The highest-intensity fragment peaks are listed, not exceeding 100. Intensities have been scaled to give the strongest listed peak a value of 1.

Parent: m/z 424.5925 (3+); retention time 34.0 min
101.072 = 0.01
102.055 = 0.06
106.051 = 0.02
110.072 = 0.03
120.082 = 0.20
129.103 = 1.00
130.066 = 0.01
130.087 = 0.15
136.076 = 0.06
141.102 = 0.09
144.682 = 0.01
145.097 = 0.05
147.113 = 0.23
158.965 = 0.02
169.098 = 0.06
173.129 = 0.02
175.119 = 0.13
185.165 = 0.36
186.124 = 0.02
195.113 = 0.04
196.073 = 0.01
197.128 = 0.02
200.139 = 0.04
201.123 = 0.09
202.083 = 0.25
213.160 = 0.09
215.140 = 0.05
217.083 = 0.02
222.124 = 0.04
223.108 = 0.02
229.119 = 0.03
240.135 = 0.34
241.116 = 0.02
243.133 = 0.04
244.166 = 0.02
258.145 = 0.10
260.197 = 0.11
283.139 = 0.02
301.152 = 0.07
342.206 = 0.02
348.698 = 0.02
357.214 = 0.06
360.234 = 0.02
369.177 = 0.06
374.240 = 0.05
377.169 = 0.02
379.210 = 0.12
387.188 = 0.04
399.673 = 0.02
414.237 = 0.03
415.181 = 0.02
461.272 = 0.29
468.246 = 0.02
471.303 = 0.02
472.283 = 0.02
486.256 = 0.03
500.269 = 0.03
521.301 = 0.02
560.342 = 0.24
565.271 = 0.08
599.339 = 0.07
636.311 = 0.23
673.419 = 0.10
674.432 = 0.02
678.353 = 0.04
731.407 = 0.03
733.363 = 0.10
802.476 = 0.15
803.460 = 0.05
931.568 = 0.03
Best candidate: LVEKEIVSNIK 99%
Modified residues: none
Chemical formula: C57H102N14O18
Calculated monoisotopic mass: 1270.7497 Da
Precursor error: +4.7 ppm
Intensity explained: 55%
Backbone bonds with an ion: 9 of 10
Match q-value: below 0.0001
Precursor neutral mass: 1270.756 Da
Marked peaks:
147.113  y1
260.197  y2
374.240  y3
461.272  y4
560.342  y5
673.419  y6
802.476  y7
213.160  b2
342.206  b3
599.339  b5
129.103  y1-H2O
130.087  y1-NH3
357.214  y3-NH3
521.301  y9-H2O^2+
185.165  a2
283.139  int. VSN-H2O
301.152  int. VSN
369.177  int. EKE-H2O
387.188  int. EKE
414.237  int. IVSN
486.256  int. VEKE
500.269  int. EKEI
102.055  imm E

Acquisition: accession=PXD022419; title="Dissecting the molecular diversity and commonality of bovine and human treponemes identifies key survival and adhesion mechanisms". Experimental condition: material: cell pellet. Protease used: trypsin. MS/MS acquired on Q Exactive.